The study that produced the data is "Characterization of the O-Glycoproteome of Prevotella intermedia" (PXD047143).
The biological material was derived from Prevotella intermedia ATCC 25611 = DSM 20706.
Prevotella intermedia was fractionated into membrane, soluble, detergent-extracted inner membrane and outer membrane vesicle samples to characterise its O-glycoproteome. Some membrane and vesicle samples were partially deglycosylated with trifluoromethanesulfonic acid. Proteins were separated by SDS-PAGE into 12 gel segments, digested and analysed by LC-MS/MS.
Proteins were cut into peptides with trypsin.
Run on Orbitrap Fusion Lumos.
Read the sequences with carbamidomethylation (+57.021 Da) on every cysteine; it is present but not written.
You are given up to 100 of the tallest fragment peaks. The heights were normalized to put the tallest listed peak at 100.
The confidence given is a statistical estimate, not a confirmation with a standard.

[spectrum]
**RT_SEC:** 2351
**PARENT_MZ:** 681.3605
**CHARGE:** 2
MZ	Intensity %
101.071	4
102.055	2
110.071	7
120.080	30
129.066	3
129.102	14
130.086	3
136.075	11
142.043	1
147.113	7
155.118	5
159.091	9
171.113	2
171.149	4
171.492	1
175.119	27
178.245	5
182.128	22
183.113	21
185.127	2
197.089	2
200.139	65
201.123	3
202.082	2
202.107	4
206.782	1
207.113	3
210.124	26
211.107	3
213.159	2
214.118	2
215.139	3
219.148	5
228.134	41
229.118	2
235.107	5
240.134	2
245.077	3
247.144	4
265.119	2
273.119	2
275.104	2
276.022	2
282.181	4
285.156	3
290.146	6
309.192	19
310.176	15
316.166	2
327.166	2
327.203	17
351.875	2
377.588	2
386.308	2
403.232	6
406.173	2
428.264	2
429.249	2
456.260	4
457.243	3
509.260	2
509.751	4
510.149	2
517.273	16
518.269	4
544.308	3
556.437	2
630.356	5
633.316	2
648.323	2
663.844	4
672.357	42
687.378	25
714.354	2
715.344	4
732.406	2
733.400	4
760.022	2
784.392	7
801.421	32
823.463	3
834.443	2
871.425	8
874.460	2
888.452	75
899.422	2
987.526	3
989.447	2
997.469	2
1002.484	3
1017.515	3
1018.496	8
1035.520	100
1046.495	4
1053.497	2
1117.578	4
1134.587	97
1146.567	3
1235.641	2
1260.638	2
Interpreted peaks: y1 +R = 175.119; y2 +D = 290.146; y3 +I = 403.232; y4 +N = 517.273; y5 +L = 630.356; y6 +G = 687.378; y7 +N = 801.421; y8 +S = 888.452; y9 +F = 1035.520; y9 2+ = 518.269; y10 +V = 1134.587; b2 +QV = 228.134; b3 +V = 327.203; y2-NH3 = 273.119; y7-NH3 = 784.392; y8-NH3 = 871.425; y9-H2O = 1017.515; y9-NH3 = 1018.496; y9-H2O 2+ = 509.260; y9-NH3 2+ = 509.751; b2-H2O = 210.124; b2-NH3 = 211.107; b3-H2O = 309.192; b3-NH3 = 310.176; b4-H2O = 456.260; b4-NH3 = 457.243; b7-H2O = 714.354; b7-NH3 = 715.344; a1 = 101.071; a2 = 200.139; precursor-H2O 2+ = 672.357; internal-GL = 171.113; internal-ID-CO = 201.123; internal-SN = 202.082; internal-FS-CO = 207.113; internal-VF-CO = 219.148; internal-ID = 229.118; internal-FS = 235.107; internal-VF = 247.144; internal-NGL = 285.156; internal-FSNG = 406.173; imm F = 120.080
Possible identities:
- QVVFSNGLNIDR, probability 99%
Modified residues: none | Elemental formula: C59H96N18O19 | Calculated mass: 1360.7099 Da | Cleavages seen: 10 of 11 | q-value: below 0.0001 | Species: Prevotella intermedia | Precursor neutral mass: 1360.706 Da